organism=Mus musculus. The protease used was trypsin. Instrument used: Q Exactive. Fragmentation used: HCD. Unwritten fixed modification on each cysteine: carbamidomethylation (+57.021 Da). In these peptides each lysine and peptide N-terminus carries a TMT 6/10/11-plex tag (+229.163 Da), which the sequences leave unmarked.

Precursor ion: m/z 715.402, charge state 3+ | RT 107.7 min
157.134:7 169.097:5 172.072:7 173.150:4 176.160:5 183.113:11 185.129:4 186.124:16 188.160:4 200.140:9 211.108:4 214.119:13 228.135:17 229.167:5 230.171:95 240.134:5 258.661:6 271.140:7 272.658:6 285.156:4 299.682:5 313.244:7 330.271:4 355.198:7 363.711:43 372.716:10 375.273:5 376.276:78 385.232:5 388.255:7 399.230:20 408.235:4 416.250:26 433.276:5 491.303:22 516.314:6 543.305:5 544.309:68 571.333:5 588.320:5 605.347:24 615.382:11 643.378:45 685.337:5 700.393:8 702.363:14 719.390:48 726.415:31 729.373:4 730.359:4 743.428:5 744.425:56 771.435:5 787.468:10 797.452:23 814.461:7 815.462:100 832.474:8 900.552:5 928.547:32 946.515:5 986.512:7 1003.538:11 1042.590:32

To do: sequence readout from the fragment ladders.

The precursor sits at m/z 715.402 with charge 3+, so the neutral mass is 2143.184 Da.

y ladder as read from the C-terminus, with water plus a proton (19.018) as the base:
y1 376.276: +357.258 = K(+229.16)
y2 491.303: +115.027 = D
y3 605.347: +114.044 = N
y4 719.390: +114.043 = N
y5 832.474: +113.084 = L/I
y6 946.515: +114.041 = N
y7 1003.538: +57.023 = G
What remains between the final y ion and the whole peptide (MH+)? 1140.65 = a gap that this step does not resolve

b series, N-terminal end first, starting from the mass of a proton (1.007):
b1 416.250: +415.243 = W with the terminal +229.16
b2 544.309: +128.059 = Q
b3 643.378: +99.069 = V
b4 744.425: +101.047 = T
b5 815.462: +71.037 = A
b6 928.547: +113.085 = L/I
b7 1042.590: +114.043 = N

Given the precursor mass, the b ion at 1042.590 and the y ion at 1003.538 break bonds that are 99.07 apart: V

Sequence matched: WQVTAINVGNINNDK (theoretical mass 2143.179 Da). Caveat: nothing in these steps tells L from I.

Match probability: 0.99
Fragment matches:
int. AI-CO	157.134
int. GN	172.072
int. AI	185.129
int. NV-CO	186.124
int. QV-CO	200.140
int. NV	214.119
int. QV	228.135
tag ion	230.171
int. NVG	271.140
int. GNI	285.156
y1	376.276
a1	388.255
b1	416.250
y2	491.303
a2	516.314
b2	544.309
y3-NH3	588.320
y3	605.347
a3	615.382
b3	643.378
y4-NH3	702.363
y4	719.390
b4-H2O	726.415
b4	744.425
a5	787.468
b5-H2O	797.452
y5-H2O	814.461
b5	815.462
y5	832.474
a6	900.552
b6	928.547
y6	946.515
y7-NH3	986.512
y7	1003.538
b7	1042.590